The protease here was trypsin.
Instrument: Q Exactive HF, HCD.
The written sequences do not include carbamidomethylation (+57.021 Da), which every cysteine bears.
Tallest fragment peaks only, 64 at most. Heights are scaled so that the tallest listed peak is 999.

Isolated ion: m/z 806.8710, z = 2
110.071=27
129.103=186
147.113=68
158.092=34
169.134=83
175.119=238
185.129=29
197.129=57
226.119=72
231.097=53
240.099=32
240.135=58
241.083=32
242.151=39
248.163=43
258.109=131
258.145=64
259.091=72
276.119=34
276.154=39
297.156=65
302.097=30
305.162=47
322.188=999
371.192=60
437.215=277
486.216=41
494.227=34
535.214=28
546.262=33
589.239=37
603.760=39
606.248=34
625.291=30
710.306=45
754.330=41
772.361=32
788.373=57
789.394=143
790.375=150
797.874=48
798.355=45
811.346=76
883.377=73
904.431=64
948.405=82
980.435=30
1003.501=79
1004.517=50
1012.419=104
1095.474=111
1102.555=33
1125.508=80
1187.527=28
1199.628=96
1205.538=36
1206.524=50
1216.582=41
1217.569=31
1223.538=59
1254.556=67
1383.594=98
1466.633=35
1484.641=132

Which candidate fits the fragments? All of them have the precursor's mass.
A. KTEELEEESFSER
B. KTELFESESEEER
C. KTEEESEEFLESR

A fits best.

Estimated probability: 0.99
Peak labels: 175.119 [y1], 625.291 [y5], 754.330 [y6], 883.377 [y7], 1012.419 [y8], 1125.508 [y9], 1254.556 [y10], 1383.594 [y11], 1484.641 [y12], 158.092 [y1-NH3], 1466.633 [y12-H2O], 486.216 [b8-NH3(2+)], 1205.538 [b10-NH3], 797.874 [parent-H2O(2+)], 798.355 [parent-NH3(2+)]
Another precursor seems to contribute: SSTIQFHTSESMEK [z=2] - 147.113 [y1], 276.119 [b3], 276.154 [y2], 494.227 [y4], 710.306 [y6], 811.346 [y7], 948.405 [y8], 1095.474 [y9], 1223.538 [y10]